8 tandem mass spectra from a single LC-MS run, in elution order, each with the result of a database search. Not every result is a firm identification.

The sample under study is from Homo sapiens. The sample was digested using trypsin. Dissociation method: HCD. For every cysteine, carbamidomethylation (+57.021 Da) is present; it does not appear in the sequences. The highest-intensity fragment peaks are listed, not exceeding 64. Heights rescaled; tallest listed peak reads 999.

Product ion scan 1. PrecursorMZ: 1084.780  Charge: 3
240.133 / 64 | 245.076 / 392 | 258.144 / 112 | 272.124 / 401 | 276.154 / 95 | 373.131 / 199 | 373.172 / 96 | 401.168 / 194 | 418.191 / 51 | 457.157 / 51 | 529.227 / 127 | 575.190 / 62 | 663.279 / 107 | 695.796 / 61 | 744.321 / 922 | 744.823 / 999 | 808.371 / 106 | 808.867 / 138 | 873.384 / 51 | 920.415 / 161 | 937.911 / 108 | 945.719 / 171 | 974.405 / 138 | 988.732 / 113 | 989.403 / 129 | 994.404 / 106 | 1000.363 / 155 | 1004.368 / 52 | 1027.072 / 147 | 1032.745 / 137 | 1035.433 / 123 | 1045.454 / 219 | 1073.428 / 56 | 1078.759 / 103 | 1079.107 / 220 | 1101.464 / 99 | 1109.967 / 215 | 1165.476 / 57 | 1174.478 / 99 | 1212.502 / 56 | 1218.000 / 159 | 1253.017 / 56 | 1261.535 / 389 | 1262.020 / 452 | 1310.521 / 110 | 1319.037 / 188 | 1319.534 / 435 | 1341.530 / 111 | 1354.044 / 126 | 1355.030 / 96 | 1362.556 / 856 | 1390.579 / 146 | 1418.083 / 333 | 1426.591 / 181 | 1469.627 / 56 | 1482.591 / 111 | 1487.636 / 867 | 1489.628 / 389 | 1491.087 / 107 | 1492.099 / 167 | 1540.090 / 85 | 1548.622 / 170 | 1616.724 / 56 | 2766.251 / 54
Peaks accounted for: 276.154 is y2; 663.279 is y5; 920.415 is y7; 1035.433 is y8; 1390.579 is y11; 695.796 is y11 2+; 1487.636 is y12; 744.321 is y12 2+; 808.371 is y13 2+; 1045.454 is y17 2+; 1109.967 is y18 2+; 1174.478 is y19 2+; 1218.000 is y20 2+; 1261.535 is y21 2+; 1319.037 is y22 2+; 1362.556 is y23 2+; 1426.591 is y24 2+; 1491.087 is y25 2+; 994.404 is y25 3+; 1548.622 is y26 2+; 1032.745 is y26 3+; 272.124 is b3; 401.168 is b4; 529.227 is b5; 258.144 is y2-H2O; 1469.627 is y12-H2O; 1101.464 is y18-NH3 2+; 1165.476 is y19-H2O 2+; 1253.017 is y21-NH3 2+; 1310.521 is y22-NH3 2+; 1354.044 is y23-NH3 2+; 1418.083 is y24-NH3 2+; 1482.591 is y25-NH3 2+; 1540.090 is y26-NH3 2+; 373.172 is a4; 1078.759 is precursor-H2O 3+; 1079.107 is precursor-NH3 3+; 245.076 is internal DE; 744.823 is y12 2+ isotope; 808.867 is y13 2+ isotope; 1319.534 is y22 2+ isotope
Best candidate: GVDEQSDSSEESEEEKPPEEDKEEEEEK (99%)
Chemical formula: C129H198N32O66
Calculated monoisotopic mass: 3251.3121 Da
From protein: General transcription factor IIF subunit 1 (GTF2F1, P35269)
Observed mass: 3251.318 Da
Order taken from the database: G1-V2, S12-E15, P18-E20, K22-E23, E27-K28

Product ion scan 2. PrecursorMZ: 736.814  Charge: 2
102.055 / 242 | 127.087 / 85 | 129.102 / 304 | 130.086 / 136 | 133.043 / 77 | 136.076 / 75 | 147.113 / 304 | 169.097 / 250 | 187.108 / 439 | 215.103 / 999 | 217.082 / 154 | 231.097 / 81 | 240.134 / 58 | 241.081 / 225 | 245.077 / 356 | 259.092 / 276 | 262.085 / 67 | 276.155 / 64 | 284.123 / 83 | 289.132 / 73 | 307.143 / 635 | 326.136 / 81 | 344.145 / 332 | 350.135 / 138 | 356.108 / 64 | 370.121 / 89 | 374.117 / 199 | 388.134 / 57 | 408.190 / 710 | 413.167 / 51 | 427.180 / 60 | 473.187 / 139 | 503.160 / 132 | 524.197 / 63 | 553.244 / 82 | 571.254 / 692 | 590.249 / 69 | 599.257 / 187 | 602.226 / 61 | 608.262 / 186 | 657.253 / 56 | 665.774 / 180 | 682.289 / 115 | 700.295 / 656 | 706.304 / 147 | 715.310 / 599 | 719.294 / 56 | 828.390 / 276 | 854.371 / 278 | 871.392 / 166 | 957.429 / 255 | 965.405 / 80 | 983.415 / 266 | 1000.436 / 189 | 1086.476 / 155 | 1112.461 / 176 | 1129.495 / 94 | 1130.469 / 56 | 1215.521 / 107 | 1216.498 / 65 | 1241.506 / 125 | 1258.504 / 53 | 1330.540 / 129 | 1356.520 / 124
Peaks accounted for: 147.113 is y1; 307.143 is y2; 408.190 is y3; 571.254 is y4; 700.295 is y5; 828.390 is y6; 957.429 is y7; 1086.476 is y8; 1215.521 is y9; 608.262 is y9 2+; 1330.540 is y10; 665.774 is y10 2+; 129.102 is y1-H2O; 130.086 is y1-NH3; 289.132 is y2-H2O; 553.244 is y4-H2O; 682.289 is y5-H2O; 599.257 is y9-H2O 2+; 356.108 is internal DEE-H2O; 370.121 is internal EEE-H2O; 374.117 is internal DEE; 388.134 is internal EEE; 503.160 is internal DEEE; 102.055 is E immonium; 133.043 is C(cam) immonium; 136.076 is Y immonium
Best candidate: [Carbamyl]-VDEEEKEYTCK (98%)
Chemical formula: C60H93N15O26S
Calculated monoisotopic mass: 1471.6137 Da
From protein: Small subunit processome component 20 homolog (UTP20, O75691)
Observed mass: 1471.613 Da
Order taken from the database: none

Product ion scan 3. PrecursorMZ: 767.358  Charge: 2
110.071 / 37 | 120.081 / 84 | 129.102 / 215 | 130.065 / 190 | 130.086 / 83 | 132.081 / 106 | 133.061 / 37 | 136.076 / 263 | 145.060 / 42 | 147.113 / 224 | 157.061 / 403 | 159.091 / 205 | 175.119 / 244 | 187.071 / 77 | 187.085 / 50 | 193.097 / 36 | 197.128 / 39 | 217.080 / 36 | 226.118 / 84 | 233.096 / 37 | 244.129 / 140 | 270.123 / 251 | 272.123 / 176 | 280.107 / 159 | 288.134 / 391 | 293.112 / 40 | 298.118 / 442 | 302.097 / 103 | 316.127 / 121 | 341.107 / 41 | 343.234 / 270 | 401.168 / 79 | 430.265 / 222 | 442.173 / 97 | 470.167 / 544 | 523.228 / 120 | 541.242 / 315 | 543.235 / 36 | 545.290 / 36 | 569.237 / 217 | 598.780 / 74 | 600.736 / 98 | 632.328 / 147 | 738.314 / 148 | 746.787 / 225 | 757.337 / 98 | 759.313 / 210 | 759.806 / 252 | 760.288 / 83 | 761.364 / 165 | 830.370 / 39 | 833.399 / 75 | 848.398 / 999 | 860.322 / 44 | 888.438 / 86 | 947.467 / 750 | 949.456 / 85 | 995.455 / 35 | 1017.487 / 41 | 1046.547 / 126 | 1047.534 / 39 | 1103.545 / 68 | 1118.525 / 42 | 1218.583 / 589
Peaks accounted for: 147.113 is y1; 343.234 is y3; 430.265 is y4; 545.290 is y5; 632.328 is y6; 761.364 is y7; 848.398 is y8; 947.467 is y9; 1046.547 is y10; 1103.545 is y11; 1218.583 is y12; 316.127 is b2; 129.102 is y1-H2O; 130.086 is y1-NH3; 298.118 is b2-H2O; 470.167 is b4-H2O; 569.237 is b5-H2O; 288.134 is a2; 197.128 is internal PV; 217.080 is internal SE; 272.123 is internal N[Deamidated]GV; 159.091 is W immonium
Best candidate: EWN[Deamidated]GVVSESDSPVK (99%)
Chemical formula: C66H100N16O26
Calculated monoisotopic mass: 1532.6995 Da
From protein: DNA ligase 1 (LIG1, P18858)
Observed mass: 1532.701 Da
Order taken from the database: E1-W2, P12-V13

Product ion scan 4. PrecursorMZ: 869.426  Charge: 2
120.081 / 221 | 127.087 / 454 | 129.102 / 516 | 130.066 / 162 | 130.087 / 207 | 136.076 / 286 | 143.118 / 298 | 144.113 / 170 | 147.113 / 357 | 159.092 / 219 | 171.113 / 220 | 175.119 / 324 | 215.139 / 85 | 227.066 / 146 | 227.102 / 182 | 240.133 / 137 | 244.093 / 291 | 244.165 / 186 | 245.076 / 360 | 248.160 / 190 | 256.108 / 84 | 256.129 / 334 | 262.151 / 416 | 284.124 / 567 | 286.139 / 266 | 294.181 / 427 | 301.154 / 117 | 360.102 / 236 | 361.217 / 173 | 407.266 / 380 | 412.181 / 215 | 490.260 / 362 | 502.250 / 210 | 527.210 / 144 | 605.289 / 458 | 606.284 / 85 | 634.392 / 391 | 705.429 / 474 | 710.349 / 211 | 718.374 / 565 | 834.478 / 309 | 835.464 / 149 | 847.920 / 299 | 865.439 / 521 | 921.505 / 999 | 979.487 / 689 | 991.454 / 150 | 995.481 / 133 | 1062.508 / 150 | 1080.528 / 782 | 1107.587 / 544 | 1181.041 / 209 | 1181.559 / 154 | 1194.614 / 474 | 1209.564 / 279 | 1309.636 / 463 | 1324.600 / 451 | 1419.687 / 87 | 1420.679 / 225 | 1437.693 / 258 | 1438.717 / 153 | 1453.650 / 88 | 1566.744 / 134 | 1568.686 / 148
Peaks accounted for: 147.113 is y1; 294.181 is y2; 407.266 is y3; 634.392 is y6; 705.429 is y7; 834.478 is y8; 921.505 is y9; 1107.587 is y10; 1194.614 is y11; 1309.636 is y12; 1437.693 is y13; 1566.744 is y14; 301.154 is b2; 129.102 is y1-H2O; 130.087 is y1-NH3; 1419.687 is y13-H2O; 1420.679 is y13-NH3; 710.349 is y13-H2O 2+; 284.124 is b2-NH3; 412.181 is b3-NH3; 527.210 is b4-NH3; 144.113 is a1; 143.118 is internal GI-CO; 171.113 is internal GI; 244.093 is internal QD; 120.081 is F immonium; 159.092 is W immonium
Best candidate: [Carbamyl]-KEQDSWSEAGGILFK (99%)
Chemical formula: C77H116N20O26
Calculated monoisotopic mass: 1736.8370 Da
From protein: Chromatin assembly factor 1 subunit A (CHAF1A, Q13111)
Observed mass: 1736.837 Da
Order taken from the database: G10-I12

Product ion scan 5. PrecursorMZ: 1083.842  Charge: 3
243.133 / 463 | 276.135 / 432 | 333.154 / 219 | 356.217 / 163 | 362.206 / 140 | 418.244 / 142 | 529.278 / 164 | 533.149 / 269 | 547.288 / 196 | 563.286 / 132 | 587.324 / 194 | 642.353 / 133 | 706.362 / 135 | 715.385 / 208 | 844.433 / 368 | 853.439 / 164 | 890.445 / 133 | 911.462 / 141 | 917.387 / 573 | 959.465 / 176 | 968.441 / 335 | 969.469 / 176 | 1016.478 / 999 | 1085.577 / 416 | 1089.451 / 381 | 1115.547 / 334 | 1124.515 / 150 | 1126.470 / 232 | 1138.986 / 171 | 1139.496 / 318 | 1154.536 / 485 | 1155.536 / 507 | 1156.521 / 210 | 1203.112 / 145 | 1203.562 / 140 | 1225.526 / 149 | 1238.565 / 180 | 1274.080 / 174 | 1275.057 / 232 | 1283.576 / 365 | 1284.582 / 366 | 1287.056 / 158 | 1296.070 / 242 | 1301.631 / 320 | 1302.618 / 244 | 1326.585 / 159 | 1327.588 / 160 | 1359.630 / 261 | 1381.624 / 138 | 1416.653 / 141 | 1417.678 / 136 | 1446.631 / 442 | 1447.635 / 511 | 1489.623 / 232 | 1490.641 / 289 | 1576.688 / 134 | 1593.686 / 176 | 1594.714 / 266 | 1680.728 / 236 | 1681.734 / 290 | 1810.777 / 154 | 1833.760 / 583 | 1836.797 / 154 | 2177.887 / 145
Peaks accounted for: 587.324 is y5; 715.385 is y7; 844.433 is y8; 959.465 is y9; 1016.478 is y10; 1115.547 is y11; 1301.631 is y12; 1416.653 is y13; 1576.688 is y14; 1833.760 is y16; 917.387 is y16 2+; 2177.887 is y20; 1089.451 is y20 2+; 1138.986 is y21 2+; 362.206 is b3; 547.288 is b5; 1203.562 is b22 2+; 1284.582 is y12-NH3; 1287.056 is y24-NH3 2+; 529.278 is b5-H2O; 642.353 is b6-H2O; 333.154 is internal FQG; 533.149 is internal PCCD; 1139.496 is y21 2+ isotope
Best candidate: TIFQGIAAK[Carbamyl]VGTGEPCCDWVGDEGAGHFVK (85%) / [Carbamyl]-TIFQGIAAKVGTGEPCCDWVGDEGAGHFVK (5%)
Same sequence; the site is what is uncertain.
Chemical formula: C142H213N39O45S2
Calculated monoisotopic mass: 3248.5019 Da
From protein: 6-phosphogluconate dehydrogenase, decarboxylating (PGD, P52209)
Observed mass: 3248.504 Da
Order taken from the database: T1-F3, Q4-G5, I6-K9, G11-E14, P15-C16, G24-A25, G26-K30

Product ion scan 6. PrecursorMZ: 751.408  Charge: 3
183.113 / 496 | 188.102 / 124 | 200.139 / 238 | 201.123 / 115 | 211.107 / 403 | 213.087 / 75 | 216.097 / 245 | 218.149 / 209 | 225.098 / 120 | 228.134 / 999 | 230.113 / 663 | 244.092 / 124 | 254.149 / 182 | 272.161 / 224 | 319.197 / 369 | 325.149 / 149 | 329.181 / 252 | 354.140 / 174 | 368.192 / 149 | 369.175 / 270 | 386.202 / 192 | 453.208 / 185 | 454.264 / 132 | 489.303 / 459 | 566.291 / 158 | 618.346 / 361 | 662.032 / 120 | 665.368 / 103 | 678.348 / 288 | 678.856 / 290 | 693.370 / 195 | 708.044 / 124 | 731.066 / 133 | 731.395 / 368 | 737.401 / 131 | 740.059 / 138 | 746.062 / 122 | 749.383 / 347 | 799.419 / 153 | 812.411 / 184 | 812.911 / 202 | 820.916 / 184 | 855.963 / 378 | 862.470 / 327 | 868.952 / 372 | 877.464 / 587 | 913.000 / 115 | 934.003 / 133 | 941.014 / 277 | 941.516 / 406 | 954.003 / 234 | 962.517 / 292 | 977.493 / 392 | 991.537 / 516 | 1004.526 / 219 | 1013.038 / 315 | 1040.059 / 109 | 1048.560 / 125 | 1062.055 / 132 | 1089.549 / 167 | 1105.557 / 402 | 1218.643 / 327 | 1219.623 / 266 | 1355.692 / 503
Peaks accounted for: 218.149 is y2; 319.197 is y3; 489.303 is y5; 618.346 is y6; 749.383 is y7; 862.470 is y8; 977.493 is y9; 1105.557 is y10; 1218.643 is y11; 1355.692 is y12; 678.348 is y12 2+; 820.916 is y14 2+; 877.464 is y15 2+; 934.003 is y16 2+; 962.517 is y17 2+; 1013.038 is y18 2+; 228.134 is b2; 329.181 is b3; 386.202 is b4; 201.123 is y2-NH3; 812.411 is y14-NH3 2+; 868.952 is y15-NH3 2+; 954.003 is y17-NH3 2+; 1004.526 is y18-NH3 2+; 211.107 is b2-NH3; 368.192 is b4-H2O; 369.175 is b4-NH3; 200.139 is a2; 188.102 is internal NT-CO; 216.097 is internal NT; 244.092 is internal QD; 254.149 is internal TGI-H2O; 272.161 is internal TGI; 678.856 is y12 2+ isotope; 812.911 is y14-NH3 2+ isotope
Best candidate: LNTGILNK[Carbamyl]HLQDLMEGLTAK (99%)
Chemical formula: C97H166N28O31S
Calculated monoisotopic mass: 2251.1995 Da
From protein: DNA topoisomerase 1 (TOP1, P11387)
Observed mass: 2251.202 Da
Order taken from the database: L1-N2, N7-K8, G16-L17, A19-K20

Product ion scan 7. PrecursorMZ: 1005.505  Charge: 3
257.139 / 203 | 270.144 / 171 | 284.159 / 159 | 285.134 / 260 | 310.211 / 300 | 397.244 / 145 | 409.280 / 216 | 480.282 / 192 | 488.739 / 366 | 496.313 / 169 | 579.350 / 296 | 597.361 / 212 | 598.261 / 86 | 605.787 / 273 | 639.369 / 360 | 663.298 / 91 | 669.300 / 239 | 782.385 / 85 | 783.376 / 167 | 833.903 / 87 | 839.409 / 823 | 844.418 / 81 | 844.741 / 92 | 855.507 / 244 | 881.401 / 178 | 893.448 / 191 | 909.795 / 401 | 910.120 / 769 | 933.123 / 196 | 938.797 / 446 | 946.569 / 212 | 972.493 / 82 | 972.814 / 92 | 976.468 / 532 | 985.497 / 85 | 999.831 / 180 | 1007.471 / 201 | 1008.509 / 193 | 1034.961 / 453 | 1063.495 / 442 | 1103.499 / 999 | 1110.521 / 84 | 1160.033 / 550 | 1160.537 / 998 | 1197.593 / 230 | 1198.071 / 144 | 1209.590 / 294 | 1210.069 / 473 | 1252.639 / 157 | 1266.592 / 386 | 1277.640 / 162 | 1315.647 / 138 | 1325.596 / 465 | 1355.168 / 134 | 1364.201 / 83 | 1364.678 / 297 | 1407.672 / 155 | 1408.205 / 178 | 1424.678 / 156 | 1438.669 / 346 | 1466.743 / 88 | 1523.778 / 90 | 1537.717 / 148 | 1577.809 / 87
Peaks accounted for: 598.261 is y4; 669.300 is y5; 782.385 is y6; 839.409 is y7; 976.468 is y8; 488.739 is y8 2+; 1063.495 is y9; 605.787 is y10 2+; 1325.596 is y11; 663.298 is y11 2+; 1438.669 is y12; 1537.717 is y13; 833.903 is y14 2+; 1034.961 is y18 2+; 1103.499 is y19 2+; 1160.033 is y20 2+; 1209.590 is y21 2+; 1315.647 is y23 2+; 1364.201 is y24 2+; 1407.672 is y25 2+; 938.797 is y25 3+; 597.361 is b6; 946.569 is b9; 1355.168 is y24-H2O 2+; 270.144 is b3-H2O; 579.350 is b6-H2O; 999.831 is precursor-NH3 3+; 284.159 is internal SPV; 310.211 is internal PVL; 397.244 is internal SPVL; 409.280 is internal PVLV; 1160.537 is y20 2+ isotope
Best candidate: VTSPVLVIHGTEDEVIDFSHGLAMYER (99%)
Chemical formula: C134H208N34O43S
Calculated monoisotopic mass: 3013.4855 Da
From protein: Alpha/beta hydrolase domain-containing protein 17C (ABHD17C, Q6PCB6)
Observed mass: 3013.493 Da
Order taken from the database: V1-T2, V5-L6, G10-D13, M24-R27

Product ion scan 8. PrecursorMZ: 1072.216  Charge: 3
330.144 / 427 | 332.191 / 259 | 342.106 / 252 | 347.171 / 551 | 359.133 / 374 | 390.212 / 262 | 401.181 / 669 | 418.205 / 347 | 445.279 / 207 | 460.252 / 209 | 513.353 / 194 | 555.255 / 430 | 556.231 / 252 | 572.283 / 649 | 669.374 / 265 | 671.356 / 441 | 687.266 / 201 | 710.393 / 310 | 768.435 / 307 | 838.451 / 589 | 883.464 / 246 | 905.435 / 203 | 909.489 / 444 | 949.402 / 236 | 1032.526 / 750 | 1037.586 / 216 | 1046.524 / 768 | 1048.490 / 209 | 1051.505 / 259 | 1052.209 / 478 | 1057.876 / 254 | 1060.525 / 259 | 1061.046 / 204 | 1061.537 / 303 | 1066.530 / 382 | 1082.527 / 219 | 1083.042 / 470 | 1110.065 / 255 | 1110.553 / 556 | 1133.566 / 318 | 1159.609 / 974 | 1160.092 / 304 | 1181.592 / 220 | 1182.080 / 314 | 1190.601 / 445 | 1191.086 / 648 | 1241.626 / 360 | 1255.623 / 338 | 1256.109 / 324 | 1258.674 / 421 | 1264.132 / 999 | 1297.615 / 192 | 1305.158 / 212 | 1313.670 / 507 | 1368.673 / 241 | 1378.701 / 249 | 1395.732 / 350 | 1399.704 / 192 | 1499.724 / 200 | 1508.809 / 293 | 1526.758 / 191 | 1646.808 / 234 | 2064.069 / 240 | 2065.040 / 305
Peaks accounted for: 445.279 is y4; 669.374 is y6; 768.435 is y7; 883.464 is y8; 1046.524 is y9; 1159.609 is y10; 1258.674 is y11; 1395.732 is y12; 1508.809 is y13; 2064.069 is y18; 1032.526 is y18 2+; 1083.042 is y19 2+; 1133.566 is y20 2+; 1190.601 is y21 2+; 1264.132 is y22 2+; 1313.670 is y23 2+; 347.171 is b3; 418.205 is b4; 1378.701 is y12-NH3; 1181.592 is y21-H2O 2+; 1182.080 is y21-NH3 2+; 1255.623 is y22-NH3 2+; 1305.158 is y23-NH3 2+; 1499.724 is y26-NH3 2+; 330.144 is b3-NH3; 401.181 is b4-NH3; 572.283 is b5-NH3; 671.356 is b6-NH3; 390.212 is a4; 1066.530 is precursor-NH3 3+
Best candidate: QAFAK[Carbamyl]VFNTTPDDLDLHVIYDVSHNIAK (80%) / [Carbamyl]-QAFAKVFNTTPDDLDLHVIYDVSHNIAK (20%)
Same sequence; the site is what is uncertain.
From protein: RNA-splicing ligase RtcB homolog (RTCB, Q9Y3I0)
Observed mass: 3213.626 Da